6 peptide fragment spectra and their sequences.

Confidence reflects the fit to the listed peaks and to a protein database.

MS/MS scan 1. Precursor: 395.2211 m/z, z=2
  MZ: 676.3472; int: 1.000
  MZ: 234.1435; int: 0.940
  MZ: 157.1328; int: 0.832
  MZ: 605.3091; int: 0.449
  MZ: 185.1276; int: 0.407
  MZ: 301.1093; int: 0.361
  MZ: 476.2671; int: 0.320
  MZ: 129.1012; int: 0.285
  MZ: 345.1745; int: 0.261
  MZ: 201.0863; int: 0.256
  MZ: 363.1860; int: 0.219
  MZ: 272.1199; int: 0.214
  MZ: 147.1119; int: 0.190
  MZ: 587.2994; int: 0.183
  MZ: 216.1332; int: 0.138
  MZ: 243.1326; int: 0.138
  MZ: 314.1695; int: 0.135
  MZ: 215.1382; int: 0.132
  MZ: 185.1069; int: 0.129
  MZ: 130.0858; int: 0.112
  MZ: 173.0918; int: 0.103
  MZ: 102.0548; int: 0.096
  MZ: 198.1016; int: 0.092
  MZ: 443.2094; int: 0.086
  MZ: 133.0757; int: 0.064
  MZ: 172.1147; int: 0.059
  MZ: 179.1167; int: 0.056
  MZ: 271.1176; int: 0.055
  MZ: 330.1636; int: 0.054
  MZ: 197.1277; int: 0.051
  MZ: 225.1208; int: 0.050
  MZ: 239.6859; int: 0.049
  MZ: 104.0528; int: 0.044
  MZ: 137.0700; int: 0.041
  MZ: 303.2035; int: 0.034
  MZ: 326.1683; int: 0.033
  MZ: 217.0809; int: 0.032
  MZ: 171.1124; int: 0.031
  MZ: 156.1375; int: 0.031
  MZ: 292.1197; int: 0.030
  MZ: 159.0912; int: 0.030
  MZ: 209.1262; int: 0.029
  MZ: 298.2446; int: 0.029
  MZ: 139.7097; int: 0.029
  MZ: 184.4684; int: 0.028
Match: IAEIESK (0.95)
Monoisotopic mass: 788.4280 Da
Identified fragments: [(147.11, "y1"), (234.14, "y2"), (363.19, "y3"), (476.27, "y4"), (605.31, "y5"), (676.35, "y6"), (185.13, "b2"), (314.17, "b3"), (129.10, "y1-H2O"), (130.09, "y1-NH3"), (216.13, "y2-H2O"), (345.17, "y3-H2O"), (587.30, "y5-H2O"), (330.16, "y6-NH3++"), (157.13, "a2"), (173.09, "int. AE-CO"), (201.09, "int. AE"), (215.14, "int. EI-CO"), (217.08, "int. ES"), (225.12, "int. EI-H2O"), (243.13, "int. EI"), (443.21, "int. AEIE"), (102.05, "immonium E")]

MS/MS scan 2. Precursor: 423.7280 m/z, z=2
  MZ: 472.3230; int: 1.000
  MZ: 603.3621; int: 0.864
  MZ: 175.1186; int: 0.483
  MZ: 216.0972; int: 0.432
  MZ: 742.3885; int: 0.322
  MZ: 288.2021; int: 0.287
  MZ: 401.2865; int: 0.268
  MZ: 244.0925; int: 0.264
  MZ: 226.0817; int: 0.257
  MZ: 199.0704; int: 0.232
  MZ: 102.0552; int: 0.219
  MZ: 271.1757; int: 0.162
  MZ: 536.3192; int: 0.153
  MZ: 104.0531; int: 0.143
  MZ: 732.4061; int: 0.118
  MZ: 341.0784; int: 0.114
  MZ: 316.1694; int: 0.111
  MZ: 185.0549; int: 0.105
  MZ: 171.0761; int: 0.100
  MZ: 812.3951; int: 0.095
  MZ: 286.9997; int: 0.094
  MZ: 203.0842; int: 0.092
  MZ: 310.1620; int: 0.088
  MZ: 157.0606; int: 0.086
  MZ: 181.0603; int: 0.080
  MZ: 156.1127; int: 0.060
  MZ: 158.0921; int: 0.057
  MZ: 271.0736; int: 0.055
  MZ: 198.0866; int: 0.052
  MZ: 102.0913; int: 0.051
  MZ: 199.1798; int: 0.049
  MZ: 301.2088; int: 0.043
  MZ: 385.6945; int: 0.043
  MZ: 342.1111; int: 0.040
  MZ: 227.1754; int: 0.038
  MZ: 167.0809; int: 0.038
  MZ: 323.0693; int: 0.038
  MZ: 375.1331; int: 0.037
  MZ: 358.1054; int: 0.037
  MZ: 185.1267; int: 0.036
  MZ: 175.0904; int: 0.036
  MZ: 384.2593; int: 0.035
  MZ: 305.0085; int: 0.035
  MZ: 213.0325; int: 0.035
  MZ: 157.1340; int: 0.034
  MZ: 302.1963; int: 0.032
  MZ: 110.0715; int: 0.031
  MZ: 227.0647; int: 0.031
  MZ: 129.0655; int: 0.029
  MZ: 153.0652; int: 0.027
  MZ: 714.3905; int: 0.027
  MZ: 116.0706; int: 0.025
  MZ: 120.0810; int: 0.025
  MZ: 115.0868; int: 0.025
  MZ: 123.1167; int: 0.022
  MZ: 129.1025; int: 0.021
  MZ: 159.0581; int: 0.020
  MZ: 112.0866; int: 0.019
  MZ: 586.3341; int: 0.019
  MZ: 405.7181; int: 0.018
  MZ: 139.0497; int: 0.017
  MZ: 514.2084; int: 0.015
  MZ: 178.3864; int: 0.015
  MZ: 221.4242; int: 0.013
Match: NEMALLR (0.98)
Monoisotopic mass: 845.4429 Da
Identified fragments: [(175.12, "y1"), (288.20, "y2"), (401.29, "y3"), (472.32, "y4"), (603.36, "y5"), (732.41, "y6"), (244.09, "b2"), (375.13, "b3"), (158.09, "y1-NH3"), (271.18, "y2-NH3"), (384.26, "y3-NH3"), (586.33, "y5-NH3"), (714.39, "y6-H2O"), (226.08, "b2-H2O"), (227.06, "b2-NH3"), (358.11, "b3-NH3"), (216.10, "a2"), (157.13, "int. AL-CO"), (175.09, "int. MA-CO"), (185.13, "int. AL"), (199.18, "int. LL-CO"), (203.08, "int. MA"), (227.18, "int. LL"), (316.17, "int. MAL"), (102.06, "immonium E"), (104.05, "immonium M"), (112.09, "immonium R-NH3")]

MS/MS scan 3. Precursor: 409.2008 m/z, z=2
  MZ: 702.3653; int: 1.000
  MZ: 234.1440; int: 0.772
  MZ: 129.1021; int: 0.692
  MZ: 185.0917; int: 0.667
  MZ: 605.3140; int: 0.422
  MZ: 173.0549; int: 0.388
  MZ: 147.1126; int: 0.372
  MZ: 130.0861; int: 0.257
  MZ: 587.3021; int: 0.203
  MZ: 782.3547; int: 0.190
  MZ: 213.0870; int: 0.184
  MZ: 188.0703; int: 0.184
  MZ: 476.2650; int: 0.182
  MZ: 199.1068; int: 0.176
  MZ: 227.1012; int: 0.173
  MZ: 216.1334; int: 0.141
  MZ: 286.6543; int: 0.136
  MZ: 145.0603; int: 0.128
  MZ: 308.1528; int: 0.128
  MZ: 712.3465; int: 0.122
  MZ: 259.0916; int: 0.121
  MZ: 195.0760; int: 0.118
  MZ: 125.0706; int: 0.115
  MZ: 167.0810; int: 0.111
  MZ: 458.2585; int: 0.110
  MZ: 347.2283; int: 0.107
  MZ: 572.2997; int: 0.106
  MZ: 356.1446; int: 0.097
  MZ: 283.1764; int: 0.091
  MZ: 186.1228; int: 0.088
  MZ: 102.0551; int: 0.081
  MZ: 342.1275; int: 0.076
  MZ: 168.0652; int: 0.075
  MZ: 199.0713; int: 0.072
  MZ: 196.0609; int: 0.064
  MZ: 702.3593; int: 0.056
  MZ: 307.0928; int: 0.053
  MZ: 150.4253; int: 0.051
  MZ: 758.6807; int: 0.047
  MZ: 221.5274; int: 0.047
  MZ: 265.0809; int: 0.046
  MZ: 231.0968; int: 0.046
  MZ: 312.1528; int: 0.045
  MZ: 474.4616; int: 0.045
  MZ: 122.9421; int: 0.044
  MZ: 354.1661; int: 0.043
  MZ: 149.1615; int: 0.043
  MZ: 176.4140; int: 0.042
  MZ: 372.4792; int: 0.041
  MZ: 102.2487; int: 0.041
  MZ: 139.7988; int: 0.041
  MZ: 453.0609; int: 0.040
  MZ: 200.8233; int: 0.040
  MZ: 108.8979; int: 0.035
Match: DPEELSK (0.95)
Monoisotopic mass: 816.3865 Da
Identified fragments: [(147.11, "y1"), (234.14, "y2"), (347.23, "y3"), (476.27, "y4"), (605.31, "y5"), (702.37, "y6"), (213.09, "b2"), (342.13, "b3"), (129.10, "y1-H2O"), (130.09, "y1-NH3"), (216.13, "y2-H2O"), (458.26, "y4-H2O"), (587.30, "y5-H2O"), (195.08, "b2-H2O"), (185.09, "a2"), (199.11, "int. PE-CO"), (227.10, "int. PE"), (231.10, "int. EE-CO"), (259.09, "int. EE"), (356.14, "int. PEE"), (102.06, "immonium E")]

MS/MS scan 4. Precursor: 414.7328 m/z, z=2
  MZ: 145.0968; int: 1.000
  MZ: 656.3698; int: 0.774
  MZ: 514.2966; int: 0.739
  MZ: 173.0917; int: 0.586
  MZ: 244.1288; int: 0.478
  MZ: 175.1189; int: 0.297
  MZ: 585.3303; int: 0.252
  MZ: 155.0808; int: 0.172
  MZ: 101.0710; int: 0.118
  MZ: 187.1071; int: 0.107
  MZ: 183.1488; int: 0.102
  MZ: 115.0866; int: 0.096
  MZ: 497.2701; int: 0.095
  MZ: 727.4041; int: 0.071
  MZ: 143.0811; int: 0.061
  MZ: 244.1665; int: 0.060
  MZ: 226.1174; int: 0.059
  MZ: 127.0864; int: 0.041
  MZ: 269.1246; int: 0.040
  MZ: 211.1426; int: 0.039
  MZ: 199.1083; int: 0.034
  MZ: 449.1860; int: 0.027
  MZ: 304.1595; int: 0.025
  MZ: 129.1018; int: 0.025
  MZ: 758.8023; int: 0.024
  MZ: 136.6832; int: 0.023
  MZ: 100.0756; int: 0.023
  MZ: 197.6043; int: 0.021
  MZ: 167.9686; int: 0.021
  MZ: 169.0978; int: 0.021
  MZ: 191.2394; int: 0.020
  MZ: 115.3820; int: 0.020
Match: TAAAPIER (0.95)
Monoisotopic mass: 827.4501 Da
Identified fragments: [(175.12, "y1"), (304.16, "y2"), (514.30, "y4"), (585.33, "y5"), (656.37, "y6"), (727.40, "y7"), (173.09, "b2"), (244.13, "b3"), (497.27, "y4-NH3"), (155.08, "b2-H2O"), (226.12, "b3-H2O"), (145.10, "a2"), (115.09, "int. AA-CO"), (143.08, "int. AA"), (169.10, "int. AP"), (183.15, "int. PI-CO"), (211.14, "int. PI")]

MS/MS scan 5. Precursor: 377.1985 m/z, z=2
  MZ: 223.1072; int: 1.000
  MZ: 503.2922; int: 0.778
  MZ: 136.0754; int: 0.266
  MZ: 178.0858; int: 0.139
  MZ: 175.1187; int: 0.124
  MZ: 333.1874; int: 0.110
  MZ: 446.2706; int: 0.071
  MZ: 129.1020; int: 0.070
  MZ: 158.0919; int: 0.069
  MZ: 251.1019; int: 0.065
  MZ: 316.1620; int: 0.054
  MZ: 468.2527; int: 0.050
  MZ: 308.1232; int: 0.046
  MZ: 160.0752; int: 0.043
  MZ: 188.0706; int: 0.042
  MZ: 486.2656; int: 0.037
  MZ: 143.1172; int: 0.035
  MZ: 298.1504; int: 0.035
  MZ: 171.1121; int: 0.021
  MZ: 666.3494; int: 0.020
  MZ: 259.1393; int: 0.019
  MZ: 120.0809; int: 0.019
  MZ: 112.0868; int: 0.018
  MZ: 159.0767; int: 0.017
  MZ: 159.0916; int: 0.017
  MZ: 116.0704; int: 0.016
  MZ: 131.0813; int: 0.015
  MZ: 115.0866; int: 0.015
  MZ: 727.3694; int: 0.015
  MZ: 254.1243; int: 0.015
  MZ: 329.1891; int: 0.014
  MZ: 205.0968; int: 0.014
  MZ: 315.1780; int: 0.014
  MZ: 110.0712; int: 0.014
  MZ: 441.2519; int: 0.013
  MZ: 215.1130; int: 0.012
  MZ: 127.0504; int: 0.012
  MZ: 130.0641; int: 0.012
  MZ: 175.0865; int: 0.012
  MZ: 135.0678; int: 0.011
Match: SYGLGTR (0.85)
Monoisotopic mass: 752.3817 Da
Identified fragments: [(175.12, "y1"), (333.19, "y3"), (446.27, "y4"), (503.29, "y5"), (666.35, "y6"), (251.10, "b2"), (308.12, "b3"), (158.09, "y1-NH3"), (259.14, "y2-NH3"), (315.18, "y3-H2O"), (316.16, "y3-NH3"), (486.27, "y5-NH3"), (223.11, "a2"), (131.08, "int. GT-CO"), (143.12, "int. GL-CO"), (159.08, "int. GT"), (171.11, "int. GL"), (112.09, "immonium R-NH3"), (136.08, "immonium Y")]

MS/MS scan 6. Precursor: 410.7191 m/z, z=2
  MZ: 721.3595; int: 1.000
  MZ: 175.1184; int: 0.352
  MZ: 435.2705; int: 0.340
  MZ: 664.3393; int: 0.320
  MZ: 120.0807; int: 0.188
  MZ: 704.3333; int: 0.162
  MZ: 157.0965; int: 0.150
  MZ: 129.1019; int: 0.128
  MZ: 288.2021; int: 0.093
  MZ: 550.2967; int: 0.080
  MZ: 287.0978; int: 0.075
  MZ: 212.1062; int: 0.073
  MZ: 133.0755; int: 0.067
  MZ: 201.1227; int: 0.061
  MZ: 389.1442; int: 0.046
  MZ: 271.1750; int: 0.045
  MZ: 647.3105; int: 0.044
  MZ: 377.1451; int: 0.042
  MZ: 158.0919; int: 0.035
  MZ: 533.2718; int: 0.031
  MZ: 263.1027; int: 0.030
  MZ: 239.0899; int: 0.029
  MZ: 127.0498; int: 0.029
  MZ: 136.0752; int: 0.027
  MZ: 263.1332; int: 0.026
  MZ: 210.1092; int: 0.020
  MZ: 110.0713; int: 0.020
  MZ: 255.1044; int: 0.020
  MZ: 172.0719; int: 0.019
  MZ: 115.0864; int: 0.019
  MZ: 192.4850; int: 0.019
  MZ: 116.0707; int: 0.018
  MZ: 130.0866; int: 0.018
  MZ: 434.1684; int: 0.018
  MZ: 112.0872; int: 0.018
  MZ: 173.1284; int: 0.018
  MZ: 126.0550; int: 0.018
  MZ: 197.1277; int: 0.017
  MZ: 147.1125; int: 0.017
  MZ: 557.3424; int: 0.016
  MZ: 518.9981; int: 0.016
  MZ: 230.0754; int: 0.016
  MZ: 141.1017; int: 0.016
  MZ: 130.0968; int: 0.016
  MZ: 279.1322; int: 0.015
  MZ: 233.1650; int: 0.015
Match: VGNDFIR (0.95)
Monoisotopic mass: 819.4239 Da
Identified fragments: [(175.12, "y1"), (288.20, "y2"), (435.27, "y3"), (550.30, "y4"), (664.34, "y5"), (721.36, "y6"), (157.10, "b2"), (158.09, "y1-NH3"), (271.18, "y2-NH3"), (533.27, "y4-NH3"), (647.31, "y5-NH3"), (704.33, "y6-NH3"), (129.10, "a2"), (172.07, "int. GN"), (230.08, "int. ND"), (263.10, "int. DF"), (287.10, "int. GND"), (377.15, "int. NDF"), (434.17, "int. GNDF"), (112.09, "immonium R-NH3"), (120.08, "immonium F")]

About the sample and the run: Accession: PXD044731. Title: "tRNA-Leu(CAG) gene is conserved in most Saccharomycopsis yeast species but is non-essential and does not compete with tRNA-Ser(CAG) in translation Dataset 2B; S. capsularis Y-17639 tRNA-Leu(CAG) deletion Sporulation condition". Sample origin: Saccharomycopsis capsularis. Conditions of this sample: strain: NRRL Y-17639; genotype: tRNA-Leu(CAG) deletion; material: cells; treatment: sporulation condition; medium: YM agar; time: 24 days at 25 °C. Proteins were cut into peptides with trypsin. Measured on Q Exactive. Fragment m/z values are singly charged equivalents where a charge could be assigned, and as recorded otherwise.